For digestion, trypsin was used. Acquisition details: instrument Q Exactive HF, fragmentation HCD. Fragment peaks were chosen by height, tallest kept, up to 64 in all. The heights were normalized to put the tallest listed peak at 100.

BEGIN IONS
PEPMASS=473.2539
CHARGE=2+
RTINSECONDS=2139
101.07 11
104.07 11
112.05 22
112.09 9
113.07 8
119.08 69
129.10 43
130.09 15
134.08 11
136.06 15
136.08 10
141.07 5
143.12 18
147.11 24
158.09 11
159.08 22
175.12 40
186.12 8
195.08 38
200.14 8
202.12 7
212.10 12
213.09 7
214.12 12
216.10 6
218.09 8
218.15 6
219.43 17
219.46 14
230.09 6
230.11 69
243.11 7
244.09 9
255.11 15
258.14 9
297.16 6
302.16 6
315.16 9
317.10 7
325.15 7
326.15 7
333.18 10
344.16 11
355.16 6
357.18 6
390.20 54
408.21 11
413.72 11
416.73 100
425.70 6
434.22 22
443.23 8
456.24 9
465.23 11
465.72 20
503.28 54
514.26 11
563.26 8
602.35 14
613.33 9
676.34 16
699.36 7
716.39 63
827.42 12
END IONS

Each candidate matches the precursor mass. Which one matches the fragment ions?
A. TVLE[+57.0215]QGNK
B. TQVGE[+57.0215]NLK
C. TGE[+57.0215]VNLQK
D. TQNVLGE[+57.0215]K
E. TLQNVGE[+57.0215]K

D

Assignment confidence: probable
Labelled peaks: 147.11 y1 +K, 333.18 y2 +E[+57.0215], 390.20 y3 +G, 503.28 y4 +L, 602.35 y5 +V, 716.39 y6 +N, 230.11 b2 +TQ, 344.16 b3 +N, 443.23 b4 +V, 613.33 b6 +LG, 129.10 y1-H2O, 130.09 y1-NH3, 315.16 y2-H2O, 699.36 y6-NH3, 827.42 y7-NH3, 413.72 y7-H2O^2, 212.10 b2-H2O, 213.09 b2-NH3, 326.15 b3-H2O, 202.12 a2, 357.18 LGE[+57.0215] internal, 101.07 Q immonium